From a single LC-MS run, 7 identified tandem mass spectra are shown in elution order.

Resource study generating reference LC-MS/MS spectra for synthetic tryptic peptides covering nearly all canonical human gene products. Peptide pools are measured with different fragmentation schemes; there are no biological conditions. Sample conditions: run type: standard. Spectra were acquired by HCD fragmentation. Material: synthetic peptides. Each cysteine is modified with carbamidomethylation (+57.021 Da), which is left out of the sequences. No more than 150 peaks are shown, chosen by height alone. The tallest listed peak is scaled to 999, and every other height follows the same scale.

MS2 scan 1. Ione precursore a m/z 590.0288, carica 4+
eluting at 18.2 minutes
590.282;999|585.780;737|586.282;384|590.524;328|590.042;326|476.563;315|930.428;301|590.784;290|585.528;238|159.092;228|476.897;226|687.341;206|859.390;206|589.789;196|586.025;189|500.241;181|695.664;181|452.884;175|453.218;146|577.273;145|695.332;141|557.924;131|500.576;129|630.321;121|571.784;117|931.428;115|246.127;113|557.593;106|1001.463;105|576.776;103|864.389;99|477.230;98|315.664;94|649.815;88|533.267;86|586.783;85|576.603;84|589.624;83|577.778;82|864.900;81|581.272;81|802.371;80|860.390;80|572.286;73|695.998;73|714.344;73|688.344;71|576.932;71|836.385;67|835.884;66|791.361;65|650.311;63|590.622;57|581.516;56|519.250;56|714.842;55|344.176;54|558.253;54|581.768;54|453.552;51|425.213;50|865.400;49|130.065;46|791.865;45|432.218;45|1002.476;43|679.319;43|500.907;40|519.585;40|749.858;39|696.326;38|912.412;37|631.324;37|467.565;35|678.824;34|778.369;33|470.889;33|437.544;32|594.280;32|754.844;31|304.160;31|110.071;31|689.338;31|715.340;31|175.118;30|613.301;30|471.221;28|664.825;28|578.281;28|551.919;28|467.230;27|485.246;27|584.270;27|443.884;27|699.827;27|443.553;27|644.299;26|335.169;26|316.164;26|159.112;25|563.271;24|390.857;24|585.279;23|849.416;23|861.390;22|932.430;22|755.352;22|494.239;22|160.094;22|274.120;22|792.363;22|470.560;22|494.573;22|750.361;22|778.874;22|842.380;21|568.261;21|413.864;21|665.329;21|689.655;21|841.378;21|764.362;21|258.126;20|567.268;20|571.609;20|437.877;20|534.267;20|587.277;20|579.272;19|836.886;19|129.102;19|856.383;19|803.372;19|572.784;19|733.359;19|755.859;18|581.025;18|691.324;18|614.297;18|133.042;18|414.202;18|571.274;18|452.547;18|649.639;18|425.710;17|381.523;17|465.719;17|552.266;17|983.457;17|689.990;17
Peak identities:
  175.118 y1+ +R
  304.160 y2+ +E
  432.218 y3+ +Q
  533.267 y4+ +T
  630.321 y5+ +P
  315.664 y5++
  687.341 y6+ +G
  344.176 y6++
  802.371 y7+ +D
  859.390 y8+ +G
  930.428 y9+ +A
  465.719 y9++
  1001.463 y10+ +A
  594.280 y11++ +W
  754.844 y14++ +PSH
  649.639 y18+++
  695.332 y19+++ +H
  274.120 b2+ +CL
  849.416 b7+
  425.213 b7++
  585.780 b10++ +PSH
  390.857 b10+++
  678.824 b11++ +W
  452.884 b11+++
  714.344 b12++ +A
  476.563 b12+++
  749.858 b13++ +A
  500.241 b13+++
  778.369 b14++ +G
  519.250 b14+++
  835.884 b15++ +D
  557.593 b15+++
  864.389 b16++ +G
  576.603 b16+++
  613.301 y5-NH3+
  335.169 y6-H2O++
  841.378 y8-H2O+
  912.412 y9-H2O+
  983.457 y10-H2O+
  576.776 b10-H2O++
  577.273 b10-NH3++
  133.042 a1+
  246.127 a2+
  585.528 precursor-H2O++++
  258.126 int WA
  110.071 Imm-H
  159.092 Imm-W
  160.094 Imm-W 13C
  316.164 y5++ 13C
  425.710 b7++ 13C
  453.218 b11+++ 13C
  453.552 b11+++ 13C2
  476.897 b12+++ 13C
  477.230 b12+++ 13C2
  500.576 b13+++ 13C
  500.907 b13+++ 13C2
  519.585 b14+++ 13C
  534.267 y4+ 13C
  557.924 b15+++ 13C
  558.253 b15+++ 13C2
  576.932 b16+++ 13C
  577.778 b10-NH3++ 13C
  578.281 b10-NH3++ 13C2
  586.282 b10++ 13C
  586.783 b10++ 13C2
  631.324 y5+ 13C
  688.344 y6+ 13C
  695.664 y19+++ 13C
  695.998 y19+++ 13C2
  696.326 y19+++ 13C3
  714.842 b12++ 13C
  715.340 b12++ 13C2
  750.361 b13++ 13C
  755.352 y14++ 13C
  755.859 y14++ 13C2
  778.874 b14++ 13C
  803.372 y7+ 13C
  836.385 b15++ 13C
  836.886 b15++ 13C2
  842.380 y8-H2O+ 13C
  860.390 y8+ 13C
  861.390 y8+ 13C2
  931.428 y9+ 13C
  932.430 y9+ 13C2
What it could be:
#1 CLHRGPQPSHWAAGDGPTQER (0.99)
Explained intensity: 63%
Observed mass: 2356.086 Da

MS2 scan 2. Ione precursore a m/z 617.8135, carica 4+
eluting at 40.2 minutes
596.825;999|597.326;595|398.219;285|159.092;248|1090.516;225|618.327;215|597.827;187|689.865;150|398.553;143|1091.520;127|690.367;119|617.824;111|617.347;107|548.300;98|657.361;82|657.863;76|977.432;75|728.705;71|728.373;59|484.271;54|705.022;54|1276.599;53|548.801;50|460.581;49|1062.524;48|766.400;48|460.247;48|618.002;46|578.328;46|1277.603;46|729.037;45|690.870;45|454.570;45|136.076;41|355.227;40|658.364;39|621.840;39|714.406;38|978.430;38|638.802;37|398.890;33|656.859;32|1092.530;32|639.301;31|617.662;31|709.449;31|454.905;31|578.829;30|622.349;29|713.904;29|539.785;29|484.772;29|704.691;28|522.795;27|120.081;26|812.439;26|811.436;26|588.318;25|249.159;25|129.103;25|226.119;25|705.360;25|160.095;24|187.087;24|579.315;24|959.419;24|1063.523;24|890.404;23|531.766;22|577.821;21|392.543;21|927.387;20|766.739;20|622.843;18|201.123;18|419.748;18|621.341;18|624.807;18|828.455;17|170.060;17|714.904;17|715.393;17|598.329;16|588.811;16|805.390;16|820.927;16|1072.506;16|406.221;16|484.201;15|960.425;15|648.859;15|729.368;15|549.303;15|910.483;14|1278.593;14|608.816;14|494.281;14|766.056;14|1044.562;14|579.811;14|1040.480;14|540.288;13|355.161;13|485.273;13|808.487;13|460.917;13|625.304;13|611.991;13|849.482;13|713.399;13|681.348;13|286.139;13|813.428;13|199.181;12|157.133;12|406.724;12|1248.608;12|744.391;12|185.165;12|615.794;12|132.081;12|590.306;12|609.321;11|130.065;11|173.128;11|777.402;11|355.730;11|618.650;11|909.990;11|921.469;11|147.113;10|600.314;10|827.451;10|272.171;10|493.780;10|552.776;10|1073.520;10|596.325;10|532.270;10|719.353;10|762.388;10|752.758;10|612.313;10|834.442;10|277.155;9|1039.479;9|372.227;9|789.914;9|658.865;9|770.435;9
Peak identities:
  272.171 y2+ +PR
  709.449 y6+
  355.227 y6++
  419.748 y7++ +E
  484.271 y8++ +E
  548.300 y9++ +Q
  596.825 y10++ +P
  398.219 y10+++
  689.865 y11++ +W
  460.247 y11+++
  704.691 y17+++
  728.373 y18+++ +A
  286.139 b3+ +GDL
  890.404 b8+
  977.432 b9+ +S
  1090.516 b10+ +I
  1276.599 b11+ +W
  638.802 b11++
  539.785 y9-NH3++
  588.318 y10-NH3++
  681.348 y11-NH3++
  959.419 b9-H2O+
  1072.506 b10-H2O+
  1062.524 a10+
  1248.608 a11+
  173.128 int SI-CO
  201.123 int SI
  226.119 int PQ
  355.161 int PQE
  484.201 int PQEE
  120.081 Imm-F
  159.092 Imm-W
  160.095 Imm-W 13C
  355.730 y6++ 13C
  398.553 y10+++ 13C
  398.890 y10+++ 13C2
  460.581 y11+++ 13C
  460.917 y11+++ 13C2
  484.772 y8++ 13C
  485.273 y8++ 13C2
  540.288 y9-NH3++ 13C
  548.801 y9++ 13C
  549.303 y9++ 13C2
  597.326 y10++ 13C
  597.827 y10++ 13C2
  598.329 y10++ 13C3
  639.301 b11++ 13C
  690.367 y11++ 13C
  690.870 y11++ 13C2
  705.022 y17+++ 13C
  705.360 y17+++ 13C2
  728.705 y18+++ 13C
  729.037 y18+++ 13C2
  729.368 y18+++ 13C3
  960.425 b9-H2O+ 13C
  978.430 b9+ 13C
  1063.523 a10+ 13C
  1091.520 b10+ 13C
  1092.530 b10+ 13C2
  1277.603 b11+ 13C
What it could be:
#1 GDLAFRDDSIWPQEEPAIRPR (0.99)
Explained intensity: 69%
Observed mass: 2467.225 Da

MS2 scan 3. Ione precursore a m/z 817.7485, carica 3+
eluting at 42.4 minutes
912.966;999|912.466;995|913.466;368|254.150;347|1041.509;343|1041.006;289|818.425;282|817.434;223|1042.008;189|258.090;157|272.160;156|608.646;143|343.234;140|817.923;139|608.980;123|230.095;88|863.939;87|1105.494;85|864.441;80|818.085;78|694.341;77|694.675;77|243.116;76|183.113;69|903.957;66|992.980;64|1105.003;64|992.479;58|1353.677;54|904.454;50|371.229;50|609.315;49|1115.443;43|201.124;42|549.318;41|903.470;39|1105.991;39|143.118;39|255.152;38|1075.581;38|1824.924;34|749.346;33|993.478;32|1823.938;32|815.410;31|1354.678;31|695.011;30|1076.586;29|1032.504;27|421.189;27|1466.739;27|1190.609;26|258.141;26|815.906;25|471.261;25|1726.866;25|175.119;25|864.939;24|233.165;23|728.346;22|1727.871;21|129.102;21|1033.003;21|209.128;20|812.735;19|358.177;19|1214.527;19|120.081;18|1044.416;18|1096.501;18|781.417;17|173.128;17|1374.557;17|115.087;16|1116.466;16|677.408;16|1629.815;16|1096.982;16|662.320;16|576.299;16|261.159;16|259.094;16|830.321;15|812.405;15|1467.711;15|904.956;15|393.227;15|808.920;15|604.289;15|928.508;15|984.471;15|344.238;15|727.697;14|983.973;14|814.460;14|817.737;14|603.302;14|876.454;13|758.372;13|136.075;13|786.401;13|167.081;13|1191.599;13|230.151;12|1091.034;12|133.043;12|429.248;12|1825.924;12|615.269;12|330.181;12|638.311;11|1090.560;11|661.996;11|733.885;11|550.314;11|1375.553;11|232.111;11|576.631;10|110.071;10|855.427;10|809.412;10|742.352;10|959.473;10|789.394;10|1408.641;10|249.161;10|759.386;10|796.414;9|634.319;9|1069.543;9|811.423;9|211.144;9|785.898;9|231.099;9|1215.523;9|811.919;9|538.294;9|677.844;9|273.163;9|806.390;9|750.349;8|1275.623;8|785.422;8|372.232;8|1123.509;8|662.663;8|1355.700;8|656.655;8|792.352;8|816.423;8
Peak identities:
  175.119 y1+ +R
  393.227 y3+ +AF
  549.318 y5+ +GV
  677.408 y6+ +K
  814.460 y7+ +H
  928.508 y8+ +N
  1075.581 y9+ +F
  538.294 y9++
  1190.609 y10+ +D
  1353.677 y11+ +Y
  1466.739 y12+ +I
  733.885 y12++
  1629.815 y13+ +Y
  815.410 y13++
  1726.866 y14+ +P
  863.939 y14++
  1823.938 y15+ +P
  912.466 y15++
  992.479 y16++ +C
  1041.006 y17++ +P
  201.124 b2+ +IS
  272.160 b3+ +A
  371.229 b4+ +V
  855.427 y14-NH3++
  903.470 y15-H2O++
  903.957 y15-NH3++
  983.973 y16-NH3++
  1032.504 y17-NH3++
  183.113 b2-H2O+
  254.150 b3-H2O+
  173.128 a2+
  343.234 a4+
  230.095 int PC-CO
  258.090 int PC
  358.177 int PPY
  471.261 int PPYI
  634.319 int PPYIY
  728.346 int PCPPYI
  749.346 int PPYIYD
  110.071 Imm-H
  120.081 Imm-F
  133.043 Imm-C(cam)
  136.075 Imm-Y
  231.099 int PC-CO 13C
  255.152 b3-H2O+ 13C
  259.094 int PC 13C
  273.163 b3+ 13C
  344.238 a4+ 13C
  372.232 b4+ 13C
  750.349 int PPYIYD 13C
  815.906 y13++ 13C
  864.441 y14++ 13C
  864.939 y14++ 13C2
  904.454 y15-NH3++ 13C
  904.956 y15-NH3++ 13C2
  912.966 y15++ 13C
  913.466 y15++ 13C2
  984.471 y16-NH3++ 13C
  992.980 y16++ 13C
  993.478 y16++ 13C2
  1033.003 y17-NH3++ 13C
  1041.509 y17++ 13C
  1042.008 y17++ 13C2
  1076.586 y9+ 13C
  1354.678 y11+ 13C
  1727.871 y14+ 13C
What it could be:
#1 ISAVPCPPYIYDFNHKGVAFR (0.99)
Explained intensity: 69%
Observed mass: 2450.224 Da

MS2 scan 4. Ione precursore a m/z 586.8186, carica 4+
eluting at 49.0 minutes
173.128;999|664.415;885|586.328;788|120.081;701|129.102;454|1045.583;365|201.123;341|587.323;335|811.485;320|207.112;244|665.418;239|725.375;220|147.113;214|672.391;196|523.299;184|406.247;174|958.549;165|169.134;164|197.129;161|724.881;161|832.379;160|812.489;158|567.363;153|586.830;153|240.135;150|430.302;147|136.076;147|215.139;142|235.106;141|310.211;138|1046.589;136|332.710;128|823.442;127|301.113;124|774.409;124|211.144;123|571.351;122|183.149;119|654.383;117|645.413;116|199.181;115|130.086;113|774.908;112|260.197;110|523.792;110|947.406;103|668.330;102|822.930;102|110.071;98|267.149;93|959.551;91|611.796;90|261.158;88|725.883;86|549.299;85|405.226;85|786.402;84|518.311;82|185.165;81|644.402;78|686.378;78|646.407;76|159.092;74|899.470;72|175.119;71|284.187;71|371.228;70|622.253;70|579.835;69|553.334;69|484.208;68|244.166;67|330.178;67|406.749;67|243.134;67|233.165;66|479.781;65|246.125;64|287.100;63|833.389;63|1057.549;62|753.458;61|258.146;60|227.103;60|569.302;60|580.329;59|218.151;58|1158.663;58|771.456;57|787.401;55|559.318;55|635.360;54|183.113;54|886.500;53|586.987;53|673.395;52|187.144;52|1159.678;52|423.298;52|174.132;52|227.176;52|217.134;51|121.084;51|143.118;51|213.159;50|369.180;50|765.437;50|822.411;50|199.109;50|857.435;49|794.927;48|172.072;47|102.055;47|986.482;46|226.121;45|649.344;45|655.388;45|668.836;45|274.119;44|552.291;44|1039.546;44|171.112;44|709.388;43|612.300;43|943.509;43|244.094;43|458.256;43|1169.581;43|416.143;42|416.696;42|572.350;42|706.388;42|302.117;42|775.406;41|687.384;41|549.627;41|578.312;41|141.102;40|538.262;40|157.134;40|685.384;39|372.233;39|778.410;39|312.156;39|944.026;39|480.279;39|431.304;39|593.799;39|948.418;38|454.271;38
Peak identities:
  147.113 y1+ +K
  260.197 y2+ +L
  187.144 y3++ +I
  430.302 y4+ +G
  567.363 y5+ +H
  284.187 y5++
  664.415 y6+ +P
  332.710 y6++
  811.485 y7+ +F
  406.247 y7++
  958.549 y8+ +F
  479.781 y8++
  1045.583 y9+ +S
  523.299 y9++
  1158.663 y10+ +L
  579.835 y10++
  201.123 b2+ +SL
  458.256 b4+ +EK
  571.351 b5+ +L
  672.391 b6+ +T
  771.456 b7+ +V
  886.500 b8+ +D
  943.509 b9+ +G
  1057.549 b10+ +N
  593.799 b11++ +E
  986.482 b18++
  129.102 y1-H2O+
  130.086 y1-NH3+
  635.360 y11-H2O++
  183.113 b2-H2O+
  312.156 b3-H2O+
  553.334 b5-H2O+
  654.383 b6-H2O+
  753.458 b7-H2O+
  1039.546 b10-H2O+
  1169.581 b11-NH3+
  173.128 a2+
  644.402 a6+
  143.118 int GI-CO
  171.112 int GI
  172.072 int GN
  197.129 int LT-H2O
  199.181 int IL-CO
  207.112 int SF-CO
  215.139 int LT
  227.176 int IL
  235.106 int SF
  240.135 int EK-H2O
  243.134 int LE
  244.094 int NE
  258.146 int EK
  287.100 int DGN
  301.113 int GNE
  371.228 int LEK
  405.226 int PHGI
  416.143 int DGNE
  518.311 int PHGIL
  102.055 Imm-E
  110.071 Imm-H
  120.081 Imm-F
  121.084 Imm-F 13C
  174.132 a2+ 13C
  302.117 int GNE 13C
  372.233 int LEK 13C
  406.749 y7++ 13C
  431.304 y4+ 13C
  480.279 y8++ 13C
  572.350 b5+ 13C
  655.388 b6-H2O+ 13C
  665.418 y6+ 13C
  673.395 b6+ 13C
  812.489 y7+ 13C
  959.551 y8+ 13C
  1046.589 y9+ 13C
What it could be:
#1 SLEKLTVDGNELSFFPHGILK (0.99)
Explained intensity: 60%
Observed mass: 2343.245 Da

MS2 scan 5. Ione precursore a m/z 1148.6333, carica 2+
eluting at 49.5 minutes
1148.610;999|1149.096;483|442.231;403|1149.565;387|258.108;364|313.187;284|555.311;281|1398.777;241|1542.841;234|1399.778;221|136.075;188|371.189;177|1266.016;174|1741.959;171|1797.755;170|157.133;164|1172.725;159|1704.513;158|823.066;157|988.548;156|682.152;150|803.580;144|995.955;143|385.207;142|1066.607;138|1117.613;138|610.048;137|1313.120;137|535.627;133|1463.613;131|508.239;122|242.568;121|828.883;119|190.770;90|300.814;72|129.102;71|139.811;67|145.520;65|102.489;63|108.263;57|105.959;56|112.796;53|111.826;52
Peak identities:
  988.548 y8+
  1398.777 y12+
  1542.841 y14+ +GS
  1741.959 y16+ +AQ
  313.187 b3+ +AIQ
  442.231 b4+ +E
  555.311 b5+ +L
  129.102 y1-H2O+
  157.133 a2+
  371.189 int IQE
  385.207 int SPSL
  1399.778 y12+ 13C
What it could be:
#1 AIQELAQGSPSLLKVDLEAWK (0.90)
Explained intensity: 32%
Observed mass: 2295.252 Da

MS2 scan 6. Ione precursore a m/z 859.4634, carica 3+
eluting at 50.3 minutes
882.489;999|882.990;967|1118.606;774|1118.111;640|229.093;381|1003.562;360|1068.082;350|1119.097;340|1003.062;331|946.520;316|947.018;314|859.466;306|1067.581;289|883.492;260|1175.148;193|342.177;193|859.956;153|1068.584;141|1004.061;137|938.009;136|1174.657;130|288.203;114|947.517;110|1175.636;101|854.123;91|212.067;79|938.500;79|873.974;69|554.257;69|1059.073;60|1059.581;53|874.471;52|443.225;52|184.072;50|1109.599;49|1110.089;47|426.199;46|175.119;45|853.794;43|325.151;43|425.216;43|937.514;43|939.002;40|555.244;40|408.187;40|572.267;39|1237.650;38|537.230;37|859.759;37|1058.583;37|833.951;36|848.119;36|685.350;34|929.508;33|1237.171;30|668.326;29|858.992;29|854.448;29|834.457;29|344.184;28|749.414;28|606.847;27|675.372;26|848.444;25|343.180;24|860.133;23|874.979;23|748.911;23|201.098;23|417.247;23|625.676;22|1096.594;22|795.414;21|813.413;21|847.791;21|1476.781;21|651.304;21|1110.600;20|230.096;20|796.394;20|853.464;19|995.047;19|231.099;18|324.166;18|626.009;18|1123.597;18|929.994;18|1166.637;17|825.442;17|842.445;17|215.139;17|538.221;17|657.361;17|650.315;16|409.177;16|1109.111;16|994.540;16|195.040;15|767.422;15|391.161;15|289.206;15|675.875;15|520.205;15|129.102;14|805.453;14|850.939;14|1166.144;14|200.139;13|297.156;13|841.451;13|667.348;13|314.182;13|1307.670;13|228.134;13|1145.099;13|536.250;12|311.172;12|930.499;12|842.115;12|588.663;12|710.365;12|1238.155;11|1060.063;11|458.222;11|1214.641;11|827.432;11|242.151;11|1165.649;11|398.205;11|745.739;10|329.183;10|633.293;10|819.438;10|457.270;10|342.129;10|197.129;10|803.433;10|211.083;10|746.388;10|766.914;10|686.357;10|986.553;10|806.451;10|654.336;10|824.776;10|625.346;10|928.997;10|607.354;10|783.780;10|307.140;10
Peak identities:
  175.119 y1+ +R
  288.203 y2+ +L
  417.247 y3+ +E
  606.847 y9++
  675.372 y10++ +H
  748.911 y11++ +F
  805.453 y12++ +L
  882.489 y14++ +PG
  946.520 y15++ +Q
  1003.062 y16++ +L
  1067.581 y17++ +E
  1118.111 y18++ +T
  745.739 y18+++
  1174.657 y19++ +L
  229.093 b2+ +NN
  342.177 b3+ +L
  443.225 b4+ +T
  572.267 b5+ +E
  685.350 b6+ +L
  813.413 b7+ +Q
  1145.099 b19++
  825.442 y13-NH3++
  873.974 y14-NH3++
  937.514 y15-H2O++
  938.009 y15-NH3++
  994.540 y16-NH3++
  1059.073 y17-NH3++
  1109.111 y18-H2O++
  1109.599 y18-NH3++
  1165.649 y19-H2O++
  211.083 b2-H2O+
  212.067 b2-NH3+
  324.166 b3-H2O+
  325.151 b3-NH3+
  425.216 b4-H2O+
  426.199 b4-NH3+
  554.257 b5-H2O+
  555.244 b5-NH3+
  667.348 b6-H2O+
  668.326 b6-NH3+
  201.098 a2+
  314.182 a3+
  657.361 a6+
  853.464 precursor-H2O+++
  853.794 precursor-NH3+++
  859.466 precursor+++
  197.129 int LT-H2O
  200.139 int NL-CO
  215.139 int LT
  228.134 int NL
  231.099 int TE
  242.151 int LQ
  311.172 int NLT-H2O
  329.183 int NLT
  344.184 int LTE
  458.222 int NLTE
  230.096 b2+ 13C
  289.206 y2+ 13C
  343.180 b3+ 13C
  607.354 y9++ 13C
  675.875 y10++ 13C
  686.357 b6+ 13C
  749.414 y11++ 13C
  854.123 precursor-NH3+++ 13C
  874.471 y14-NH3++ 13C
  874.979 y14-NH3++ 13C2
  882.990 y14++ 13C
  883.492 y14++ 13C2
  947.018 y15++ 13C
  947.517 y15++ 13C2
  995.047 y16-NH3++ 13C
  1003.562 y16++ 13C
  1004.061 y16++ 13C2
  1059.581 y17-NH3++ 13C
  1068.082 y17++ 13C
  1068.584 y17++ 13C2
  1118.606 y18++ 13C
  1166.144 y19-H2O++ 13C
  1166.637 y19-H2O++ 13C2
What it could be:
#1 NNLTELQPGLFHHLRFLEELR (0.99)
Explained intensity: 81%
Observed mass: 2575.368 Da

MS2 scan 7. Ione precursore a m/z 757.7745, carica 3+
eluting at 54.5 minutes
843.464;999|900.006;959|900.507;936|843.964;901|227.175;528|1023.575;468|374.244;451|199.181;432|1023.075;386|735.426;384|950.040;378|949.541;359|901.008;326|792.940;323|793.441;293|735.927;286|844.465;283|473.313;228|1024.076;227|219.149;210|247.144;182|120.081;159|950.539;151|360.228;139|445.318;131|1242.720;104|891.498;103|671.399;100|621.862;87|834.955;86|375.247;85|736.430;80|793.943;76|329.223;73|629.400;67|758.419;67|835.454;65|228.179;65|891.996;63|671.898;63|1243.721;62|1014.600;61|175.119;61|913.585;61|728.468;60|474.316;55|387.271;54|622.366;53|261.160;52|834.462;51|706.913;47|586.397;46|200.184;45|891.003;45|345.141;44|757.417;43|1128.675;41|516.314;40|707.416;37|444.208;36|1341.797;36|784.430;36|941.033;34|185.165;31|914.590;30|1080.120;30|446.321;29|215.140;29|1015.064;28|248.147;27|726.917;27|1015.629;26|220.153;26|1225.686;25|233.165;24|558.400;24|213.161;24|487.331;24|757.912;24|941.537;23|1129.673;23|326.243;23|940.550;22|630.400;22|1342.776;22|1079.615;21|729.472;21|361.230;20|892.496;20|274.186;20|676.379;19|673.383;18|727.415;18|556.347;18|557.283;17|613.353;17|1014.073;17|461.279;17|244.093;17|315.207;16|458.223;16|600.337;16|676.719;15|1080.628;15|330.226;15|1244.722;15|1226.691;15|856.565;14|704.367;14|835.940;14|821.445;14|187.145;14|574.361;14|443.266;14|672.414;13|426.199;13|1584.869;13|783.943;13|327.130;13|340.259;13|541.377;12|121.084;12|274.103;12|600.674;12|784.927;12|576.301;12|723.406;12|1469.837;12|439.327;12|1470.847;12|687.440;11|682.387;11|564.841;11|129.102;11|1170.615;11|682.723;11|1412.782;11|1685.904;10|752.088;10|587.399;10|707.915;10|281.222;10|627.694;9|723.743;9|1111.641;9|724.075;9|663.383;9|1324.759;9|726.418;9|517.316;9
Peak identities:
  175.119 y1+ +R
  274.186 y2+ +V
  387.271 y3+ +L
  516.314 y4+ +E
  629.400 y5+ +L
  315.207 y5++
  728.468 y6+ +V
  856.565 y7+ +K
  913.585 y8+ +G
  1128.675 y10+ +NT
  564.841 y10++
  1242.720 y11+ +N
  621.862 y11++
  1341.797 y12+ +V
  671.399 y12++
  706.913 y13++ +A
  1469.837 y14+ +G
  735.426 y14++
  1584.869 y15+ +D
  792.940 y15++
  843.464 y16++ +T
  900.006 y17++ +I
  949.541 y18++ +V
  1023.075 y19++ +F
  682.387 y19+++
  1079.615 y20++ +L
  227.175 b2+ +LL
  374.244 b3+ +F
  473.313 b4+ +V
  586.397 b5+ +I
  687.440 b6+ +T
  1111.641 y10-NH3+
  1225.686 y11-NH3+
  613.353 y11-NH3++
  1324.759 y12-NH3+
  726.418 y14-H2O++
  726.917 y14-NH3++
  784.430 y15-NH3++
  834.462 y16-H2O++
  834.955 y16-NH3++
  891.003 y17-H2O++
  891.498 y17-NH3++
  941.033 y18-NH3++
  1014.073 y19-H2O++
  199.181 a2+
  445.318 a4+
  558.400 a5+
  185.165 int VI-CO
  187.145 int IT-CO
  213.161 int VI
  215.140 int IT
  219.149 int FV-CO
  233.165 int LF-CO
  244.093 int DGA
  247.144 int FV
  261.160 int LF
  274.103 int TDG
  345.141 int TDGA
  360.228 int LFV
  461.279 int FVIT
  120.081 Imm-F
  121.084 Imm-F 13C
  200.184 a2+ 13C
  220.153 int FV-CO 13C
  228.179 b2+ 13C
  248.147 int FV 13C
  361.230 int LFV 13C
  375.247 b3+ 13C
  446.321 a4+ 13C
  474.316 b4+ 13C
  517.316 y4+ 13C
  587.399 b5+ 13C
  622.366 y11++ 13C
  630.400 y5+ 13C
  671.898 y12++ 13C
  682.723 y19+++ 13C
  707.416 y13++ 13C
  707.915 y13++ 13C2
  727.415 y14-NH3++ 13C
  729.472 y6+ 13C
  735.927 y14++ 13C
  736.430 y14++ 13C2
  784.927 y15-NH3++ 13C
  793.441 y15++ 13C
  793.943 y15++ 13C2
  835.454 y16-NH3++ 13C
  843.964 y16++ 13C
  844.465 y16++ 13C2
  891.996 y17-NH3++ 13C
  892.496 y17-NH3++ 13C2
  900.507 y17++ 13C
  901.008 y17++ 13C2
  914.590 y8+ 13C
  941.537 y18-NH3++ 13C
  950.040 y18++ 13C
  950.539 y18++ 13C2
  1023.575 y19++ 13C
  1024.076 y19++ 13C2
  1080.120 y20++ 13C
  1080.628 y20++ 13C2
  1129.673 y10+ 13C
  1226.691 y11-NH3+ 13C
  1243.721 y11+ 13C
  1244.722 y11+ 13C2
  1470.847 y14+ 13C
What it could be:
#1 LLFVITDGAVNNTGKVLELVR (0.99)
Explained intensity: 94%
Observed mass: 2270.302 Da